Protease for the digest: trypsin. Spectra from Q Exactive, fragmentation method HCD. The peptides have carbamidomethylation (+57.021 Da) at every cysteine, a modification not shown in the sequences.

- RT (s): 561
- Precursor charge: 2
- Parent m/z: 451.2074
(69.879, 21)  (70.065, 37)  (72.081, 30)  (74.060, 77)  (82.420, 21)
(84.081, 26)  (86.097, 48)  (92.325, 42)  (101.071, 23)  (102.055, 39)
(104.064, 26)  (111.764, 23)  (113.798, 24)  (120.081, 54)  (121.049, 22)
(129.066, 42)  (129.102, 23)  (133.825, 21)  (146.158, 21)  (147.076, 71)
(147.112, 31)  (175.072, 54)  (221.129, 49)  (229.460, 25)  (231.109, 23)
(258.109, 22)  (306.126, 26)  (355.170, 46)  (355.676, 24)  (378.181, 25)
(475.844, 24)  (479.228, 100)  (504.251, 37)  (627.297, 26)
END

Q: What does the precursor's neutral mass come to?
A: (m/z − 1.00728) × 2 = 900.400 Da.

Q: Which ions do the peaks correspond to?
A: y1 +K (147.112), y3 +CA (378.181), y4 +T (479.228), b2 +SS (175.072), y1-H2O (129.102), y4-H2O(2+) (231.109), y6-H2O(2+) (355.170), b3-H2O (258.109), a2 (147.076), imm. T (74.060), imm. K-NH3 (84.081), imm. F (120.081)

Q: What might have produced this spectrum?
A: SSTFTCAK 95%

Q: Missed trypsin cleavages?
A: No.

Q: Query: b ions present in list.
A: b2.

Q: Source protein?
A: Pathogenesis-related thaumatin superfamily protein (At1g20030, A0A654EBE0, Arabidopsis thaliana), residues 228 to 235; the same sequence is also encoded elsewhere (other genes: 2).